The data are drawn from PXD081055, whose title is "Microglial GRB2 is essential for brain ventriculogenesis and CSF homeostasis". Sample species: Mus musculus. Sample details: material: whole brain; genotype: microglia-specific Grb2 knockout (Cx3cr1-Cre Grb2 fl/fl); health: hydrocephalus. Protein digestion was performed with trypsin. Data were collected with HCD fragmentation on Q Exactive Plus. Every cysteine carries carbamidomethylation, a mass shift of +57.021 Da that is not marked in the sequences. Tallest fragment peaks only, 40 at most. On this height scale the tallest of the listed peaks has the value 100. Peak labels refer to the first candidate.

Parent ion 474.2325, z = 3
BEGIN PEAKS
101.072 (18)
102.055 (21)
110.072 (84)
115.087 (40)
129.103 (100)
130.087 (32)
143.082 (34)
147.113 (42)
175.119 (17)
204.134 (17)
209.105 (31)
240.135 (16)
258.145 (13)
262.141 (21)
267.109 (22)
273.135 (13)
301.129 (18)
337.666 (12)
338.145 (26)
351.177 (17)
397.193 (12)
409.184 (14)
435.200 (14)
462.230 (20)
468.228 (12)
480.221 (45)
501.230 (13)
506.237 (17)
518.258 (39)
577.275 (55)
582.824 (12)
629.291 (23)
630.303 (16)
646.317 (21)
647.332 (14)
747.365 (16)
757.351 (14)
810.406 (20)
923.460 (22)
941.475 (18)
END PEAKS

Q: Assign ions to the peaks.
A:
ion	m/z
y1-H2O	129.103
immonium H	110.072
b6	577.275
b5	480.221
y1	147.113
a2	115.087
y4	518.258
b2	143.082
y1-NH3	130.087
internal-AH	209.105
internal-AHE	338.145
y5-NH3	629.291
y8-H2O	923.460
internal-HE	267.109
y5	646.317
immonium E	102.055
y8-H2O++	462.230
y8	941.475
immonium Q	101.072
b4	351.177
y6	747.365
internal-AAHE	409.184
internal-AHEP	435.200
y2-H2O	258.145
y4-NH3	501.230
parent-H2O+++	468.228
b7++	337.666

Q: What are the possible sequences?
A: AAAHEPPTQNQEK 99%

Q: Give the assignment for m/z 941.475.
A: Ion y8 is the peak at m/z 941.475: the last 8 residues (PPTQNQEK), charge 1+.

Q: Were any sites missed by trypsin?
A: No missed sites.

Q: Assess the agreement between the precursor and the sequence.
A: Theoretical m/z = 474.2320, thus error = +1.0 ppm.